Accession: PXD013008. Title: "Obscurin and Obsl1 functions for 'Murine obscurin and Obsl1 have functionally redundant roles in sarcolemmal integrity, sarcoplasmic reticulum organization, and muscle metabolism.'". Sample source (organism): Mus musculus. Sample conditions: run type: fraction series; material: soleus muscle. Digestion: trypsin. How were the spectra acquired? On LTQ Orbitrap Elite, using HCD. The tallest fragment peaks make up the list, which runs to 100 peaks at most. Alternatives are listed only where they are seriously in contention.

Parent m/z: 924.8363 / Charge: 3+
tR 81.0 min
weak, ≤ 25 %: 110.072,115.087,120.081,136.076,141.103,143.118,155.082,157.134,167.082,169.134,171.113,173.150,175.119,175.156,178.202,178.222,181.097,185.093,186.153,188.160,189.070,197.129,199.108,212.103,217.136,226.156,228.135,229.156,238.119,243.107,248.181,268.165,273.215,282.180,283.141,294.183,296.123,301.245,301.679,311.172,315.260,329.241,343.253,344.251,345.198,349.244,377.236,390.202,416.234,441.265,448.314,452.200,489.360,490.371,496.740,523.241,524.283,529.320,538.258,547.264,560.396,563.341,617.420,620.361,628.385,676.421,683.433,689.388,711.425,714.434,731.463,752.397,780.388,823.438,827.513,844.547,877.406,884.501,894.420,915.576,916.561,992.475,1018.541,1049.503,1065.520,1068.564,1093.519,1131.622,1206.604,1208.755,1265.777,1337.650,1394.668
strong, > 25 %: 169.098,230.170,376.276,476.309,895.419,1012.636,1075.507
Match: [TMT6plex]-FVSGC[Carbamidomethyl]DPTIMGIGPVPAINGALK[TMT6plex] - 90%
Monoisotopic mass: 2771.5120 Da
Intensity explained: 74%
Backbone bonds with an ion: 21 of 22
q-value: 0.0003
Taxon: Mus musculus
Specificity: one end was not made by the enzyme
Ions assigned:
imm. F	120.081
PA-CO internal	141.103
GI-CO internal	143.118
GP internal	155.082
PA internal	169.098
PV-CO internal	169.134
GI internal	171.113
PT-H2O internal	181.097
MG internal	189.070
PV internal	197.129
PT internal	199.108
IN internal	228.135
intact tag	230.170
NGA internal	243.107
IGP internal	268.165
PAI internal	282.180
PVP internal	294.183
a1	349.244
y1	376.276
b1	377.236
a2	448.314
b2	476.309
y2	489.360
PAINGA internal	524.283
y3	560.396
b3	563.341
y4	617.420
b4	620.361
y5-NH3	714.434
y5	731.463
a5	752.397
b5	780.388
y6-NH3	827.513
y6	844.547
b6-H2O	877.406
b6	895.419
y7	915.576
b7	992.475
y8	1012.636
a8	1065.520
y19-NH3²⁺	1068.564
b8-H2O	1075.507
b8	1093.519
b9	1206.604
y10	1208.755
y11	1265.777
b10	1337.650
b11	1394.668